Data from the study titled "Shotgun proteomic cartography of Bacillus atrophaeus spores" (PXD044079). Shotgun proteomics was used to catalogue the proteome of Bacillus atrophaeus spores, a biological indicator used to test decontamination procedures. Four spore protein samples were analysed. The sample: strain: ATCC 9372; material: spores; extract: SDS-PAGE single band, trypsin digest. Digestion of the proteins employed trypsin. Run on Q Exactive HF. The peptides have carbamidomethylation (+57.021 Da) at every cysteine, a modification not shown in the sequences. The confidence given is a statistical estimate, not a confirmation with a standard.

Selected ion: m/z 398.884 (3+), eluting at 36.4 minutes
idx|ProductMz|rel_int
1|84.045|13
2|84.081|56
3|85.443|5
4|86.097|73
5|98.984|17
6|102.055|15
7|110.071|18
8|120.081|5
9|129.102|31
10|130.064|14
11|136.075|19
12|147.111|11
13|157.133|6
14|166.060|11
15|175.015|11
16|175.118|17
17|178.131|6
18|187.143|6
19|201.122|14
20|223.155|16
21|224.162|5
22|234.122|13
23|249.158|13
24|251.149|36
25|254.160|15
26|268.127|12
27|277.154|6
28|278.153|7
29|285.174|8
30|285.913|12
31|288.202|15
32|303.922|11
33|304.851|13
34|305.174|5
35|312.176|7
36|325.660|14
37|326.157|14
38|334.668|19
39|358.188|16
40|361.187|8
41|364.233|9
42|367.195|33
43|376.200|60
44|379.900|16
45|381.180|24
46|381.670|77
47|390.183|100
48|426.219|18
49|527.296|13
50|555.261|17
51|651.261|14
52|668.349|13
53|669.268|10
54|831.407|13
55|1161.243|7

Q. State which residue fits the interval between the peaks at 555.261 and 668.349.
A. The spacing of 113.088 matches leucine or isoleucine (L/I), whose residue mass is 113.084.

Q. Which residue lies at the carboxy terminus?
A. That is arginine (R).

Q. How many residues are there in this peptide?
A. 9 residues.

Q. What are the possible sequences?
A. LHIYIENHR
Probability: 0.99

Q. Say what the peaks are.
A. {"175.12": "y1", "312.18": "y2", "426.22": "y3", "555.26": "y4", "668.35": "y5", "831.41": "y6", "361.19": "y8^3+", "251.15": "b2", "364.23": "b3", "527.30": "b4", "223.16": "a2", "84.05": "immonium E-H2O", "86.10": "immonium L/I", "102.06": "immonium E", "110.07": "immonium H", "136.08": "immonium Y"}